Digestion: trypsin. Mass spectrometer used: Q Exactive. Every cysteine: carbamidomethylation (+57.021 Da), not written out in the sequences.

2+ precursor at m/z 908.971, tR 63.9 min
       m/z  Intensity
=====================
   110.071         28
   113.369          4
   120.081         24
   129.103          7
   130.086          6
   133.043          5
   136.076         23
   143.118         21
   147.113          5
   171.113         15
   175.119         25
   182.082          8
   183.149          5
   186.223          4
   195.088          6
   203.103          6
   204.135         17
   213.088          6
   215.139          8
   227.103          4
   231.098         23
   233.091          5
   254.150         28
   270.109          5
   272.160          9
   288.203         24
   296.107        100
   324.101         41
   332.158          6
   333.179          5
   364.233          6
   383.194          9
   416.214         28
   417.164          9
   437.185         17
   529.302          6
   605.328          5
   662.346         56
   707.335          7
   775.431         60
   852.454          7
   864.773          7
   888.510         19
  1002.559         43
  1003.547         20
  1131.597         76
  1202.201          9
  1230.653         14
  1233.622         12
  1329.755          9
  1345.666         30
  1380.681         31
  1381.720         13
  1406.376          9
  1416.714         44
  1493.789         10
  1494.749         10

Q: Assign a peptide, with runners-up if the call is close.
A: GLTEADVENILGSTELR - 0.99

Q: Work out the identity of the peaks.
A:
1131.597  y_10
775.431  y_7
662.346  y_6
1002.559  y_9
254.150  b_3-H2O
175.119  y_1
288.203  y_2
231.098  TE internal
143.118  a_2
888.510  y_8
171.113  b_2
1230.653  y_11
272.160  b_3
417.164  TEAD internal
383.194  b_4-H2O
215.139  LT internal
213.088  TE-H2O internal
203.103  TE-CO internal
605.328  y_5

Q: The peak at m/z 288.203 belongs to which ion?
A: m/z 288.203 corresponds to y_2, i.e. the last 2 residues (LR), charge 1+.